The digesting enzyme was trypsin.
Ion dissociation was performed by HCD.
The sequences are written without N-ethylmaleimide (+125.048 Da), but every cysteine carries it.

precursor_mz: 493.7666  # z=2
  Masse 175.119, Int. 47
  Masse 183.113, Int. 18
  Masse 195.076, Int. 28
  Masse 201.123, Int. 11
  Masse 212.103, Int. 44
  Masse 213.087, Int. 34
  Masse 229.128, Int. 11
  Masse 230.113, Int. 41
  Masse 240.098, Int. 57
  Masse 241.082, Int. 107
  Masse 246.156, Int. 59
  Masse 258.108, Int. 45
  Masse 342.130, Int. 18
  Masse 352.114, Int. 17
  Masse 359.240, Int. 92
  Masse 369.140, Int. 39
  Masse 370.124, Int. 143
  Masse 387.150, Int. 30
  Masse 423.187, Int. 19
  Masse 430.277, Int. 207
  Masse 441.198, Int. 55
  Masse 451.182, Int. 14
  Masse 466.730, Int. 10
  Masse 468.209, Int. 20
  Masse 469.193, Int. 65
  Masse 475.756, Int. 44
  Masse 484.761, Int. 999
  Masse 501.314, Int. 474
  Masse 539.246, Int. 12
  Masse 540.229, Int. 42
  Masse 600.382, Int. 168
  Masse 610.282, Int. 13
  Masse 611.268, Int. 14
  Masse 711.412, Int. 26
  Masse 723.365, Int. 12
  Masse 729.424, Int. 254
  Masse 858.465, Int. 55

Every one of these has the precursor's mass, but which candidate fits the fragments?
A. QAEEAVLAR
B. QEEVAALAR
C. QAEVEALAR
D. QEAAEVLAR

B fits best.

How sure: 99%
Identified fragments: {"175.119": "y1", "229.128": "y2-NH3", "230.113": "a2", "240.098": "b2-H2O", "241.082": "b2-NH3", "246.156": "y2", "258.108": "b2", "359.240": "y3", "369.140": "b3-H2O", "370.124": "b3-NH3", "387.150": "b3", "430.277": "y4", "468.209": "b4-H2O", "469.193": "b4-NH3", "484.761": "precursor-H2O++", "501.314": "y5", "539.246": "b5-H2O", "540.229": "b5-NH3", "600.382": "y6", "610.282": "b6-H2O", "611.268": "b6-NH3", "711.412": "y7-H2O", "723.365": "b7-H2O", "729.424": "y7", "858.465": "y8"}